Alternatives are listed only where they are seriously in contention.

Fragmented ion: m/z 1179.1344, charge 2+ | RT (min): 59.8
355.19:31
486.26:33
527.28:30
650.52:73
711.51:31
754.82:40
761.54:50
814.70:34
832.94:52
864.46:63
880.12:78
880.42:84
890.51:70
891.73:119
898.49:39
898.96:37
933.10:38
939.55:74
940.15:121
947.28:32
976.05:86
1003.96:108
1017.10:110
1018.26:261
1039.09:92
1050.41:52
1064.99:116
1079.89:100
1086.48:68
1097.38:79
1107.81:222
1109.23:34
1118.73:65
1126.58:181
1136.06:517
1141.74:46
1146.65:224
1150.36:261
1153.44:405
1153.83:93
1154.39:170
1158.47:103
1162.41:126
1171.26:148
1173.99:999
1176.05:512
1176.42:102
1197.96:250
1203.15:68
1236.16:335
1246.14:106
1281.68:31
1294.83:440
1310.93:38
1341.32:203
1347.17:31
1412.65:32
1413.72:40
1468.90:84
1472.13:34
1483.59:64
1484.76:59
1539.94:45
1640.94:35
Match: AC(+57.02)MGALLTAGTAVLEPTLAIEVR
ID confidence: fairly confident, 85%
Not ruled out: something else (doubtful, 15%)
Mods: carbamidomethylation on C2
Formula: C102H177N27O32S2
Monoisotopic mass: 2356.2494 Da
Backbone bonds with an ion: 6 of 22
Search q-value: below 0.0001
Precursor neutral mass: 2356.254 Da
Ions assigned:
y8 898.49
y12 1310.93
y14 1468.90
y15 1539.94
y16 1640.94
b12 1118.73
y8-H2O 880.42

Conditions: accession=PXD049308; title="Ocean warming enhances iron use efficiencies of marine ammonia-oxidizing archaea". The biological source of the sample is Nitrosopumilus maritimus SCM1. Recorded for this sample: strain: SCM1; material: whole cells; medium: trace metal clean medium with 1 mM ammonia. Proteolysis: trypsin. Recorded on Orbitrap Fusion. Fragments were measured at unit resolution, so match them within 0.5 m/z.